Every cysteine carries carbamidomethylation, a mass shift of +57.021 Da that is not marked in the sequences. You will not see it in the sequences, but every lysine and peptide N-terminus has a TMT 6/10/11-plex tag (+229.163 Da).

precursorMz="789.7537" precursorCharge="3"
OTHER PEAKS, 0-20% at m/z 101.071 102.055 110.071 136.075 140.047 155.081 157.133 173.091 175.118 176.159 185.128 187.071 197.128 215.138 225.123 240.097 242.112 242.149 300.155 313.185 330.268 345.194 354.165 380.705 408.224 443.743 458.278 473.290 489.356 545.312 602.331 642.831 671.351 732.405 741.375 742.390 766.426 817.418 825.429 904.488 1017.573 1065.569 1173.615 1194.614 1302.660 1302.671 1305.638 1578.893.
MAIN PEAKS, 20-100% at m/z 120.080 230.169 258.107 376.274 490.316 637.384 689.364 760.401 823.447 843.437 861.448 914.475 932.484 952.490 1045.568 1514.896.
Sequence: DLSGSATALQELEGEFNK, probability 0.99
Calculated mass: 2366.2371 Da | Precursor error: +0.9 ppm | Share of listed intensity explained: 84% | Bonds covered: 17 of 17 | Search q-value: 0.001 | Protein: DNA-directed RNA polymerase subunit (NEMVEDRAFT_v1g229643, A7S8F9) | Residues: 937-954 | Protein's organism: Nematostella vectensis | Precursor neutral mass: 2366.239 Da | Residues whose order the peaks leave open: none
Assigned peaks: {"immonium Q": 101.071, "immonium E": 102.055, "immonium F": 120.080, "int AT-H2O": 155.081, "int AL-CO": 157.133, "int AT": 173.091, "int AL": 185.128, "int EG": 187.071, "tag ion": 230.169, "int QE-H2O": 240.097, "int LQ": 242.149, "int QE": 258.107, "int LEG": 300.155, "int ALQ": 313.185, "b1": 345.194, "y1": 376.274, "b2": 458.278, "y2-NH3": 473.290, "y2": 490.316, "b3": 545.312, "b4": 602.331, "y3": 637.384, "b5-H2O": 671.351, "b5": 689.364, "a6": 732.405, "b6-H2O": 742.390, "b6": 760.401, "y4": 766.426, "y5": 823.447, "b7-H2O": 843.437, "b7": 861.448, "a8": 904.488, "b8-H2O": 914.475, "b8": 932.484, "y6": 952.490, "a9": 1017.573, "b9": 1045.568, "y7": 1065.569, "b10": 1173.615, "y8": 1194.614, "b11": 1302.671, "y9-NH3": 1305.638}

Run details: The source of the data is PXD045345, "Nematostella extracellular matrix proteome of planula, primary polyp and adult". Organism of origin: Nematostella vectensis. Sample details: material: decellularized mesoglea (extracellular matrix). Proteins were cut into peptides with trypsin. The peptides were measured on Q Exactive.